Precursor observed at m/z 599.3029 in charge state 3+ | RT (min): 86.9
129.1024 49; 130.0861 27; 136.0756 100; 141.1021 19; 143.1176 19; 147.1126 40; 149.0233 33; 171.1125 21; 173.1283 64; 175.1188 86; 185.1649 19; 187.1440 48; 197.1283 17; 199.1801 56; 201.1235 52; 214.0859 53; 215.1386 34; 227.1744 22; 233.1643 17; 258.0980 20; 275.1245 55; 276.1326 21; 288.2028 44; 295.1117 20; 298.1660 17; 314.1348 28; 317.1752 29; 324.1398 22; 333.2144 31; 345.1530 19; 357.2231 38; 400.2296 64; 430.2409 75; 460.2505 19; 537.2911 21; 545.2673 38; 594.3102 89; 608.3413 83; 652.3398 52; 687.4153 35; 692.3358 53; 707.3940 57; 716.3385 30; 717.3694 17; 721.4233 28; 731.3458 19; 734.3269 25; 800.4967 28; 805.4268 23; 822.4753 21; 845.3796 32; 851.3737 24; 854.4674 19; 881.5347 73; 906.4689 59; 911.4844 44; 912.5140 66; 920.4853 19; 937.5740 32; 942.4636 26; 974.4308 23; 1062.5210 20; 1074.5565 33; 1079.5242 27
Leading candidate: SLRPM[Oxidation]DEETIFQSVK (confidence 0.99)
Modified residues: oxidation on M5; Molecular formula: C77H126N20O27S; Theoretical neutral mass: 1794.8822 Da; Precursor mass error: +2.6 ppm; Matched intensity: 24%; Bond coverage: 9 of 14; Protein: Pyruvate dehydrogenase E1 component subunit beta (A0A3Q0KBK2); Species: Schistosoma mansoni; Measured neutral mass: 1794.887 Da
Ions assigned: 147.1126 y1, 333.2144 y3, 608.3413 y5, 721.4233 y6, 822.4753 y7, 201.1235 b2, 357.2231 b3, 716.3385 b6, 845.3796 b7, 974.4308 b8, 129.1024 y1-H2O, 130.0861 y1-NH3, 652.3398 b6-CH4SO, 173.1283 a2

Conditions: Taxonomy: Schistosoma mansoni. Cleavage enzyme: trypsin.